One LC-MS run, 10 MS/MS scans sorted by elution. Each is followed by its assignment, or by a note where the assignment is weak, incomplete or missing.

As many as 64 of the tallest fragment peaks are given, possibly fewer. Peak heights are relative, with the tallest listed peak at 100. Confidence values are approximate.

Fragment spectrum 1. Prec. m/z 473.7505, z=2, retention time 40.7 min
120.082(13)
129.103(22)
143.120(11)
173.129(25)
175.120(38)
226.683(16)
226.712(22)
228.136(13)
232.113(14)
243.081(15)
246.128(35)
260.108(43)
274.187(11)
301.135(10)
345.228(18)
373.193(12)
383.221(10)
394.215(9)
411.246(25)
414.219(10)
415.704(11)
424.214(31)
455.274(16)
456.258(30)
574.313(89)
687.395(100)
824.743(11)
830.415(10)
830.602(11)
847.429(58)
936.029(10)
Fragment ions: y1 +R at 175.120, y2 +V at 274.187, y3 +H at 411.246, y4 +Y at 574.313, y5 +I at 687.395, y6 +C[Carbamidomethyl] at 847.429, y6^2 at 424.214, b2 +VC[Carbamidomethyl] at 260.108, b3 +I at 373.193, y3-17 at 394.215, y6-17^2 at 415.704, a2 at 232.113, internal IYH at 414.219
Matches:
- VC[Carbamidomethyl]IYHVR (prob. 0.99)
Modified residues: carbamidomethylation on C2; Mass error: +1.0 ppm; Intensity explained: 60%; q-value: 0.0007; Specificity: one end was not made by the enzyme; Order not fixed by the main ion series: none

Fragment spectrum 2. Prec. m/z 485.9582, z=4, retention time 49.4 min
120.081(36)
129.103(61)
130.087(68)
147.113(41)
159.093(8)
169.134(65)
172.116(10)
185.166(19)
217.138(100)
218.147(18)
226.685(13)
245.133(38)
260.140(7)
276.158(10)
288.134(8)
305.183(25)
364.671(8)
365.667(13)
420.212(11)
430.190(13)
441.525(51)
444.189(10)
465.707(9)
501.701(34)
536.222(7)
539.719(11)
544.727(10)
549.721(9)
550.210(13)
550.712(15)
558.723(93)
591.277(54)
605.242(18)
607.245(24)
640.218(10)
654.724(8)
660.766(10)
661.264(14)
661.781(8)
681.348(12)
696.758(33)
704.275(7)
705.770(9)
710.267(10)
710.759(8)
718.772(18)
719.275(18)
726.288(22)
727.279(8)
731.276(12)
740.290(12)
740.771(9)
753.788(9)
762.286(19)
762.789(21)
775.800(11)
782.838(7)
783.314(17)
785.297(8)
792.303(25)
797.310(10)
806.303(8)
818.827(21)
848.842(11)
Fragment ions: y1 +K at 147.113, y2 +A at 218.147, y3 +S at 305.183, y4 +D at 420.212, y6 +GN at 591.277, y7^2 +H at 364.671, y13^2 at 718.772, y14^2 +F at 792.303, y15^2 +L at 848.842, b2 +IM at 245.133, b14^2 at 818.827, y1-18 at 129.103, y1-17 at 130.087, y13-17^2 at 710.267, y14-18^2 at 783.314, a2 at 217.138, immonium F at 120.081, y13^2 isotope at 719.275
Matches:
- IMLFTNEDNPHGNDSAK with a calcium ion in place of two protons (+37.947 Da); the site is not settled (prob. 0.90)

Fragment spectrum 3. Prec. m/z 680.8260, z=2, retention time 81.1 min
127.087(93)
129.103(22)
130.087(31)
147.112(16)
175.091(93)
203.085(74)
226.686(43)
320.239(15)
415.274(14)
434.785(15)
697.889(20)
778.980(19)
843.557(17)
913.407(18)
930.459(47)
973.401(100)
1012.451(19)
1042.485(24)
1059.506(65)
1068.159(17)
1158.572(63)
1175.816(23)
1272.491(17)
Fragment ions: y1 +K at 147.112, y7 at 930.459, y8 +E at 1059.506, y9 +V at 1158.572, b2 +AM at 203.085, b8 at 973.401, y1-18 at 129.103, y1-17 at 130.087, y8-17 at 1042.485, a2 at 175.091
Matches:
- AMVEYEIDLQK and a sodium ion in place of a proton (+21.982 Da), position not fixed by the fragments (prob. 0.90)

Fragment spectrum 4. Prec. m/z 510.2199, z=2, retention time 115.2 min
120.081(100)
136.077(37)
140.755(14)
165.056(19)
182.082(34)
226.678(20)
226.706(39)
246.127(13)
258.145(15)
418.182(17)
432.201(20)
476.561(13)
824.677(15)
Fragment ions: y1 +Y at 182.082, b3 +TGV at 258.145, b4 +C[Carbamidomethyl] at 418.182, immonium F at 120.081, immonium Y at 136.077
Matches:
- TGVC[Carbamidomethyl]IC[Carbamidomethyl]FY (prob. 0.65)
- none of these (prob. 0.35)

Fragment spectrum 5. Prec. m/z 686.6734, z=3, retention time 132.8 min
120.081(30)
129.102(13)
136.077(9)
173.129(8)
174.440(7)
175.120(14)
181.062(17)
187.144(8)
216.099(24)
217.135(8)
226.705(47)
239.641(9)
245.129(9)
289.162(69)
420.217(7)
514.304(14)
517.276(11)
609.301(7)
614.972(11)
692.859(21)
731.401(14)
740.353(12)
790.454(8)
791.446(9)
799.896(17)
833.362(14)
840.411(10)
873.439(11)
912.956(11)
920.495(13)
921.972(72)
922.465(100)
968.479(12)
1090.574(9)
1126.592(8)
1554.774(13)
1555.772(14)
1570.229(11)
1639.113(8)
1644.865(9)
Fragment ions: y1 +R at 175.120, y2 +N at 289.162, y4 +LD at 517.276, y6 +TI at 731.401, y9 +FTF at 1126.592, y13^2 at 799.896, y14^2 +F at 873.439, y15^2 +P at 921.972, b2 +SQ at 216.099, b7 at 833.362, y15-18^2 at 912.956, internal PF-28 at 217.135, internal PF at 245.129, immonium F at 120.081
Matches:
- SQPFVDHVFTFTILDNR with a sodium ion in place of a proton (+21.982 Da) (unlocalised) (prob. 0.90)

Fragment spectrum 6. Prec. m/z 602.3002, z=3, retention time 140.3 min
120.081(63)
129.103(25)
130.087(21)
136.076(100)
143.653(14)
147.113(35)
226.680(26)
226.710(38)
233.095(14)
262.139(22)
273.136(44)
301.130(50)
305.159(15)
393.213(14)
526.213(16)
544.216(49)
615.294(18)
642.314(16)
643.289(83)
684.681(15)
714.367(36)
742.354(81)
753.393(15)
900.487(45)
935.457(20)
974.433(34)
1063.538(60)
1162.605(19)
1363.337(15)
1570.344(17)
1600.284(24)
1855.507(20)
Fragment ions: no assignments
Matches: no confident match

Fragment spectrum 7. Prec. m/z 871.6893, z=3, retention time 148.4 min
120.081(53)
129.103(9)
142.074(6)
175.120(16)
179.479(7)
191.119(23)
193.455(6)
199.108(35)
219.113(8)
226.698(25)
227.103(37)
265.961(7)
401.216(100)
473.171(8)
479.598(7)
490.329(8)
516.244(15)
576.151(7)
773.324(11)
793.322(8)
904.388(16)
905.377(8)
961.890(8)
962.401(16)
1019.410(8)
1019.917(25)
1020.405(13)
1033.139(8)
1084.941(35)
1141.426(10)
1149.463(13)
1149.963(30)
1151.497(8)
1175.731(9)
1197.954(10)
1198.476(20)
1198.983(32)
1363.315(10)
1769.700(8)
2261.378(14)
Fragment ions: y1 +R at 175.120, y3 +PE at 401.216, y4 +D at 516.244, y13^2 at 773.324, y15^2 +YV at 904.388, y16^2 +D at 961.890, y17^2 +D at 1019.410, y18^2 +M at 1084.941, y19^2 +E at 1149.463, y20^2 +P at 1197.954, b2 +FA at 219.113, a2 at 191.119, internal PE-28 at 199.108, internal PE at 227.103, internal PEMD at 473.171, immonium F at 120.081, y19^2 isotope at 1149.963
Matches:
- FAPEMDDYVGTFLEGC[Carbamidomethyl]QDDPER, carrying a sodium ion in place of a proton (+21.982 Da) at an undetermined site (prob. 0.40)
- none of these (prob. 0.60)

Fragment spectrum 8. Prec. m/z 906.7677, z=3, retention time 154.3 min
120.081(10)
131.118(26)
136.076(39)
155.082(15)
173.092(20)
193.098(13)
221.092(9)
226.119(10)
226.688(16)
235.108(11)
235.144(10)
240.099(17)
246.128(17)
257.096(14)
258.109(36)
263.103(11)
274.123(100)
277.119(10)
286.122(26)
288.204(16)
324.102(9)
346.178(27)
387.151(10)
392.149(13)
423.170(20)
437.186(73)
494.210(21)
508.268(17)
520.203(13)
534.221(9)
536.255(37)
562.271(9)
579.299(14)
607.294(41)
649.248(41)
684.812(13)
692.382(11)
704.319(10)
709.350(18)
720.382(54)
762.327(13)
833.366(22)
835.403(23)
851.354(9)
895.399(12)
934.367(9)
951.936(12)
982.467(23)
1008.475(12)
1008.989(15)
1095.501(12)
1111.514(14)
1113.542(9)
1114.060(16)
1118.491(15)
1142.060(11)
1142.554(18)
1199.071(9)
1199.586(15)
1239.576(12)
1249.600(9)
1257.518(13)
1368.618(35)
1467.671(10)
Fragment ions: no assignments
Matches: unassigned

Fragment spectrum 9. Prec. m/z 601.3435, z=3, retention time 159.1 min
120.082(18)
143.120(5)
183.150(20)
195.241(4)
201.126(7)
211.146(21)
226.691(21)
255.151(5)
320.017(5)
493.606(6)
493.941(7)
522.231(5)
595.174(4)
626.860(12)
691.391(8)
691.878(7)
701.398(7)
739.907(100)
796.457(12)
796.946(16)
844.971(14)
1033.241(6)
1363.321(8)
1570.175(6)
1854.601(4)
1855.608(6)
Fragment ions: y14^2 at 739.907, y14^3 at 493.606, y15^2 +I at 796.457, y16^2 +P at 844.971, b2 +LP at 211.146, a2 at 183.150, y14^3 isotope at 493.941
Matches:
- LPIPEYALSLGLAVAPR with a sodium ion in place of a proton (+21.982 Da); the site is not settled (prob. 0.40)
- none of these (prob. 0.60)

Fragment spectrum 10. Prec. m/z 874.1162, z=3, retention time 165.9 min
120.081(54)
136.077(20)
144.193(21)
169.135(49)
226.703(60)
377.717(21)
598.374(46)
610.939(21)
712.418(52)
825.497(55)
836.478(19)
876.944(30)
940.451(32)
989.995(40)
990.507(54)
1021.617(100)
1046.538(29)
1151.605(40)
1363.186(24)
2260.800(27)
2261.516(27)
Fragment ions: y5 at 598.374, y6 +N at 712.418, y7 +L at 825.497, y9 +PV at 1021.617, y16^2 at 940.451, y17^2 +V at 989.995, y18^2 +L at 1046.538, y20^2 +PL at 1151.605, immonium F at 120.081, immonium Y at 136.077
Matches:
- FGNPLLVQDVESYDPVLNPVLNR with a sodium ion in place of a proton (+21.982 Da); the site is not settled (prob. 0.40)
- none of these (prob. 0.60)

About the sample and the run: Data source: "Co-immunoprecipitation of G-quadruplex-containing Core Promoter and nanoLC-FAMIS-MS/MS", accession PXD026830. In terms of species, the sample is from Homo sapiens. The study asks how G-quadruplex structures in core promoter DNA influence transcription by identifying nuclear proteins that bind a biotin-labeled G4-forming core promoter DNA. Pull-downs with HEK293T nuclear extract were done with or without the G4-stabilizing ligand TMPyP4 (20 µM). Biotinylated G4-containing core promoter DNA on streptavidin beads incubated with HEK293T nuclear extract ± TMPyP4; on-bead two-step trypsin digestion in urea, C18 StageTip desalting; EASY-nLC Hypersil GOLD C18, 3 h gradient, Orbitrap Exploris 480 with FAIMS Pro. Sample details: strain: HEK293T; material: nuclear extract; extract: pull-down with biotinylated G4-containing core promoter DNA; treatment: vehicle (DMSO). Digestion protease: trypsin. Spectra were acquired by HCD fragmentation; the instrument was Orbitrap Exploris 480.